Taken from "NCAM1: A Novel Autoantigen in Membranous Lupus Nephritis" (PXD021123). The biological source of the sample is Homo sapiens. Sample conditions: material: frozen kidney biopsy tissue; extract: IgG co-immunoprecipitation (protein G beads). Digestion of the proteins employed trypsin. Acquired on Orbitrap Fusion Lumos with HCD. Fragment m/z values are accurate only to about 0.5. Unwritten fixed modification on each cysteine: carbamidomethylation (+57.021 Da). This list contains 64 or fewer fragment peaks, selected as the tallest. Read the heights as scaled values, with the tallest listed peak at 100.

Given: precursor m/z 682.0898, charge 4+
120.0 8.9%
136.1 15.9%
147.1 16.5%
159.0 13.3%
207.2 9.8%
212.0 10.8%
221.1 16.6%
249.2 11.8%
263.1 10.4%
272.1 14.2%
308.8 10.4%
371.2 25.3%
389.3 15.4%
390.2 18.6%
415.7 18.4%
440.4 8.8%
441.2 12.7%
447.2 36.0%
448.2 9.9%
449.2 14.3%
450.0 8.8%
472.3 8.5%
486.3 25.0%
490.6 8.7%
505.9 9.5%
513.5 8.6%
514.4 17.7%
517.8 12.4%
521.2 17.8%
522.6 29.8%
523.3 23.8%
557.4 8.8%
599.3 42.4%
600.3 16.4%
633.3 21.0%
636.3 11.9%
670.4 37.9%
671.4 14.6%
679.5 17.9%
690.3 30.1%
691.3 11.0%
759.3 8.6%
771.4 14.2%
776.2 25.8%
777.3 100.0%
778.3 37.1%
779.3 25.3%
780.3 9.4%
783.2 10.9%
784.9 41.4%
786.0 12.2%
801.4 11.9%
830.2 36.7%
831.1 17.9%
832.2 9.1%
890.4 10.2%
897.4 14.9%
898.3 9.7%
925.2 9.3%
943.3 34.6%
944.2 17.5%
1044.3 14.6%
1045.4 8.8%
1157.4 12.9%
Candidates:
- GTNHLLFNM[+15.9949]LPGGPPDYNTALDVPR (very strong)
Mods: oxidation on M9
Theoretical neutral mass: 2724.3330 Da
Precursor mass error: -1.1 ppm
Bond coverage: 13 of 24
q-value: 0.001
Taxon: Homo sapiens
Neutral mass: 2724.330 Da
What each peak is:
  120.0 immonium F
  136.1 immonium Y
  159.0 b(2)
  272.1 y(2)
  371.2 y(3)
  449.2 b(8)^2+
  486.3 y(4)
  523.3 b(5)
  599.3 y(5)
  600.3 y(5) isotope
  636.3 b(6)
  670.4 y(6)
  671.4 y(6) isotope
  679.5 y(12)^2+
  771.4 y(7)
  784.9 y(15)^2+
  890.4 y(24)^3+
  897.4 b(8)
  898.3 b(8) isotope